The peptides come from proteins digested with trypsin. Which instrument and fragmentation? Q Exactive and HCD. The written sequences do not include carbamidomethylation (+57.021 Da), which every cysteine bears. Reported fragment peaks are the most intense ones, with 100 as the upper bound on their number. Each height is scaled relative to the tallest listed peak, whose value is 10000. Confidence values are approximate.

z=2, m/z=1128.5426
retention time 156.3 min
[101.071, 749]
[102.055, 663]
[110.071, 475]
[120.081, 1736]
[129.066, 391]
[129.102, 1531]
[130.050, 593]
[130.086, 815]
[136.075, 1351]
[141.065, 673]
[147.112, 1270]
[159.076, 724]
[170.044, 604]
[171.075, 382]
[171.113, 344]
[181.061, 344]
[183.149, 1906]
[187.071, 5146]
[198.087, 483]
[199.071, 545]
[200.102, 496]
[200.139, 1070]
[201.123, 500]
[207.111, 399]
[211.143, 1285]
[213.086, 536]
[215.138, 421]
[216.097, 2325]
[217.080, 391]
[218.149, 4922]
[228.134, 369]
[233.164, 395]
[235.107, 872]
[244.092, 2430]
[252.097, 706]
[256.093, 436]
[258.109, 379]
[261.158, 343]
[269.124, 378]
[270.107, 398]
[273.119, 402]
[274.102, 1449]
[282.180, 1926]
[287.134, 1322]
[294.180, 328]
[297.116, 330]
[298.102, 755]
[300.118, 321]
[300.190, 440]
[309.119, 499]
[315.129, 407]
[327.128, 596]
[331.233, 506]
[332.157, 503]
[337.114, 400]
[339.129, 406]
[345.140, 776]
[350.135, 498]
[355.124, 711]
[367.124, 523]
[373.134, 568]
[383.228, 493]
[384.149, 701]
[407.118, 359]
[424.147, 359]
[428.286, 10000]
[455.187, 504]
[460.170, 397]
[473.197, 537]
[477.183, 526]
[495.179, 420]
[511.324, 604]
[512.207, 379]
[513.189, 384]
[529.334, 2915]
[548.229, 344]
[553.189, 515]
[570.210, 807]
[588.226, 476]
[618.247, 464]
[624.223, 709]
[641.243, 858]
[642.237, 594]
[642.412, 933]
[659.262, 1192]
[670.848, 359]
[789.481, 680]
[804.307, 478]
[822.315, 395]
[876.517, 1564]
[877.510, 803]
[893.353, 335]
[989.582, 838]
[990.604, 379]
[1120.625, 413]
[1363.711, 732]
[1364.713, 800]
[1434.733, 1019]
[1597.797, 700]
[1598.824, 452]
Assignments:
  147.112 y1 +K
  218.149 y2 +A
  331.233 y3 +I
  428.286 y4 +P
  529.334 y5 +T
  642.412 y6 +L
  789.481 y7 +F
  876.517 y8 +S
  1363.711 y12
  187.071 b2 +GE
  244.092 b3 +G
  373.134 b4 +E
  460.170 b5 +S
  588.226 b6 +Q
  659.262 b7 +A
  822.315 b8 +Y
  893.353 b9 +A
  129.102 y1-H2O
  130.086 y1-NH3
  200.139 y2-H2O
  201.123 y2-NH3
  511.324 y5-H2O
  355.124 b4-H2O
  570.210 b6-H2O
  641.243 b7-H2O
  642.237 b7-NH3
  804.307 b8-H2O
  159.076 a2
  216.097 a3
  345.140 a4
  183.149 internal PI-CO
  199.071 internal ES-H2O
  200.102 internal QA
  207.111 internal AY-CO
  211.143 internal PI
  215.138 internal LT
  217.080 internal ES
  233.164 internal FL-CO
  235.107 internal AY
  256.093 internal GES-H2O
  261.158 internal FL
  269.124 internal SQA-H2O
  274.102 internal GES
  282.180 internal PIA
  287.134 internal SQA
  315.129 internal ADQ
  350.135 internal YAD
  383.228 internal TPIA
  101.071 Imm-Q
  102.055 Imm-E
  120.081 Imm-F
  136.075 Imm-Y
  1364.713 y12 iso1
Suggested sequence: GEGESQAYADQMLSFLTPIAK
Match confidence: high
Modifications: none
Mass error: -3.3 ppm
Share of listed intensity explained: 74%
Cleavages seen: 16 of 20
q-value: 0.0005
Neutral mass: 2255.071 Da
Residues the ladder does not order: G1-E2, D10-L13